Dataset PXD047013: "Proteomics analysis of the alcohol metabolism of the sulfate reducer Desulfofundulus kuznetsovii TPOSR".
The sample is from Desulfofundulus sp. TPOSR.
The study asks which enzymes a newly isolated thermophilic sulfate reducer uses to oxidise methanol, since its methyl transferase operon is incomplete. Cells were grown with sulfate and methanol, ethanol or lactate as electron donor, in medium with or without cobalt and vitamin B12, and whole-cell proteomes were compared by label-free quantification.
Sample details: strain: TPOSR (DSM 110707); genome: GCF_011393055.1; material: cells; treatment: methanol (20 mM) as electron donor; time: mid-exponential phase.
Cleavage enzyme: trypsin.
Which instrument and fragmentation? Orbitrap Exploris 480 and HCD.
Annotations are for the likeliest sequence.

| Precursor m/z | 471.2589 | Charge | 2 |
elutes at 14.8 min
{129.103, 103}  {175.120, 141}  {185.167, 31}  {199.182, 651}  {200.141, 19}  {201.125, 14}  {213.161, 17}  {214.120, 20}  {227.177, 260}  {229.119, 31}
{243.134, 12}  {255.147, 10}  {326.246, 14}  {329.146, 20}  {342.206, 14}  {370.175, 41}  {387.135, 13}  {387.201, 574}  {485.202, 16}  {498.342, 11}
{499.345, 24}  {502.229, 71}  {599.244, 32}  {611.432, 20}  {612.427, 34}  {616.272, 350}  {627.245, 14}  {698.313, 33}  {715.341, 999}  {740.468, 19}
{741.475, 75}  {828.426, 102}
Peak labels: 715.341 (y6); 199.182 (a2); 387.201 (y3); 616.272 (y5); 227.177 (b2); 175.120 (y1); 828.426 (y7); 502.229 (y4); 370.175 (y3-NH3); 698.313 (y6-NH3); 599.244 (y5-NH3); 185.167 (internal IV-CO); 329.146 (internal VND); 214.120 (internal VN); 213.161 (internal IV); 485.202 (y4-NH3); 326.246 (b3)
ID: LIVNDPDR (99%)
Chemical formula: C40H68N12O14
Precursor mass error: +5.8 ppm
Bonds covered: 6 of 7
Protein match: Uncharacterized conserved protein, contains tandem ACT domains (SAMN02745219_02954, A0A1M6KRE1)